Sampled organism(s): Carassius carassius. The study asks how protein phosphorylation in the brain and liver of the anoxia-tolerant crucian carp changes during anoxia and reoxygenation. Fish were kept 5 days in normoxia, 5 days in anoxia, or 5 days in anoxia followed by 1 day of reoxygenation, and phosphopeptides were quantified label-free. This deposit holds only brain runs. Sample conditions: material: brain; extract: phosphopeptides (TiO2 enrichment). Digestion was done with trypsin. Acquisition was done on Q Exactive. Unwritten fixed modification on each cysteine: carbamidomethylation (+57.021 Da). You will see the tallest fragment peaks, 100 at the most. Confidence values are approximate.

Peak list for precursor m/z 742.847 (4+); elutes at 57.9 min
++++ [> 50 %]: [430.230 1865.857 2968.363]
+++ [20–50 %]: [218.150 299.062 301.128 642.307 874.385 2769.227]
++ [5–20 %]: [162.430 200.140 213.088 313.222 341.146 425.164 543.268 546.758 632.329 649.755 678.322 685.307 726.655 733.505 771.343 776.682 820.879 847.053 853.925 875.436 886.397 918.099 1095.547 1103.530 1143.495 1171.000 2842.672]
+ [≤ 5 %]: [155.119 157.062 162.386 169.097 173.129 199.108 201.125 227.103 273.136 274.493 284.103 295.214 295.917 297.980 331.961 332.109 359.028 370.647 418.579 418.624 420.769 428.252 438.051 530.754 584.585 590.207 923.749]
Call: AKIDDESDTKPEDWDKPENIPDPDAK (highly likely)
Chemical formula: C127H194N32O50; Intensity explained: 64%; Bonds covered: 11 of 25; Neutral mass: 2967.359 Da
Ion assignments: int(PE-CO) at 199.108, b2+ at 200.140, y2-NH3+ at 201.125, int(PD) at 213.088, y2+ at 218.150, int(PE) at 227.103, y5++ at 273.136, b3-H2O+ at 295.214, b3+ at 313.222, int(DES) at 332.109, int(PEN) at 341.146, int(PDPD) at 425.164, b4+ at 428.252, y4+ at 430.230, b5+ at 543.268, y6+ at 642.307, b22+++ at 847.053, b8+ at 874.385, y24+++ at 923.749, y10+ at 1095.547, b10+ at 1103.530, y16+ at 1865.857, y24+ at 2769.227, precursor+ at 2968.363